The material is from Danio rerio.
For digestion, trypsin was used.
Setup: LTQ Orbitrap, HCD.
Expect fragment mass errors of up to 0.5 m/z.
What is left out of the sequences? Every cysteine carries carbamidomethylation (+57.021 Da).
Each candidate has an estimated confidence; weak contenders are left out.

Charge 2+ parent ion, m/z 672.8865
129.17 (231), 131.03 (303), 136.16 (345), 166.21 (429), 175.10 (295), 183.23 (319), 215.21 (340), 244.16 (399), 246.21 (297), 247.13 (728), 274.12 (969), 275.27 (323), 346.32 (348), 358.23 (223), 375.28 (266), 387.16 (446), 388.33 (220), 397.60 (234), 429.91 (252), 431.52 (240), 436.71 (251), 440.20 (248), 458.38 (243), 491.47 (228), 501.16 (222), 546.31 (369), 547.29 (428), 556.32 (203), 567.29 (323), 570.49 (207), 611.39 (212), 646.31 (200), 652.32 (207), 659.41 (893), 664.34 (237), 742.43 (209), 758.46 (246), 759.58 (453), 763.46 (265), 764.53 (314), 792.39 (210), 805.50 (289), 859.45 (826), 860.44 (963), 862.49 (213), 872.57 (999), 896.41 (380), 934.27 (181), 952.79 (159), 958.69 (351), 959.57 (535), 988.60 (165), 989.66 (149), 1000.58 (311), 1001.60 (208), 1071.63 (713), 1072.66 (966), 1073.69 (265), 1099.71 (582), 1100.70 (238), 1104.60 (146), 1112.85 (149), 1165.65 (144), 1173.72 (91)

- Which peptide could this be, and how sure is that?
  LCLVTVLVNSAR [almost certain]

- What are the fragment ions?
  175.10 is y1 | 546.31 is y5 | 659.41 is y6 | 758.46 is y7 | 859.45 is y8 | 958.69 is y9 | 1071.63 is y10 | 274.12 is b2 | 387.16 is b3 | 1099.71 is b10 | 458.38 is a4 | 246.21 is y2 or a2 | 1100.70 is b10 13C

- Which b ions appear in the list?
  b2, b3 and b10.

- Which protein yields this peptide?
  Alpha-mannosidase 2x isoform X1 (man2a2, A0AC58IXE3), residues 661 to 672.

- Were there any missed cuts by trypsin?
  The peptide contains none.